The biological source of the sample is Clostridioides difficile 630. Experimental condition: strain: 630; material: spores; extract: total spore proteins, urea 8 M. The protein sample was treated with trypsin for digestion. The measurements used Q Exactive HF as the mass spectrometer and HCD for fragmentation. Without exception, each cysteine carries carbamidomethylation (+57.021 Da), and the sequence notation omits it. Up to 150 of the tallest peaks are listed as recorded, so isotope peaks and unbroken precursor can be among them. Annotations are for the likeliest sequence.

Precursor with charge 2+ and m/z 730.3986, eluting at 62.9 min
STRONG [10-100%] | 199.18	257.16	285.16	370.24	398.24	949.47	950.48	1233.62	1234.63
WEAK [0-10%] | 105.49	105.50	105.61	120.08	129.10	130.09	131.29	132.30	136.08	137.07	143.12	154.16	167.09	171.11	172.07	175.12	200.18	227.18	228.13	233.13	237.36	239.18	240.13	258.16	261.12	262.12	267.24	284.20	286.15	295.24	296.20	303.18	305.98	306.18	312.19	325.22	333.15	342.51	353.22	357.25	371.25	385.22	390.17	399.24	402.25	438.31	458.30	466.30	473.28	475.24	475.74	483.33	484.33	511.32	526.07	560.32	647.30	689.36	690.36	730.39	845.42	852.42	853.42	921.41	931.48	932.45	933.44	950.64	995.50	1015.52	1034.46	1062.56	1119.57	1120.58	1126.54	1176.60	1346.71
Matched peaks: [(175.12, "y1"), (303.18, "y2"), (402.25, "y3"), (473.28, "y4"), (560.32, "y5"), (689.36, "y6"), (852.42, "y7"), (949.47, "y8"), (475.24, "y8 2+"), (1062.56, "y9"), (1119.57, "y10"), (1176.60, "y11"), (1233.62, "y12"), (1346.71, "y13"), (227.18, "b2"), (284.20, "b3"), (398.24, "b5"), (511.32, "b6"), (286.15, "y2-NH3"), (385.22, "y3-NH3"), (932.45, "y8-NH3"), (199.18, "a2"), (370.24, "a5"), (483.33, "a6"), (143.12, "internal LG-CO"), (171.11, "internal LG"), (172.07, "internal GGG"), (228.13, "internal VQ"), (233.13, "internal PY-CO"), (261.12, "internal PY"), (285.16, "internal LGGG"), (390.17, "internal PYE"), (647.30, "internal PYESAV"), (136.08, "immonium Y"), (200.18, "a2 iso1"), (371.25, "a5 iso1"), (399.24, "b5 iso1"), (475.74, "y8 2+ iso1"), (484.33, "a6 iso1"), (690.36, "y6 iso1"), (853.42, "y7 iso1"), (933.44, "y8-NH3 iso1"), (950.48, "y8 iso1"), (1234.63, "y12 iso1")]
Peptide: ILGGGLPYESAVQR (very high)
Chemical formula: C65H106N18O20
Calculated monoisotopic mass: 1458.7831 Da
Mass error: -0.3 ppm
Intensity explained: 83%
Backbone bonds with an ion: 13 of 13
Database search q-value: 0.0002
Protein's organism: Clostridioides difficile
Order not shown by the fragments: none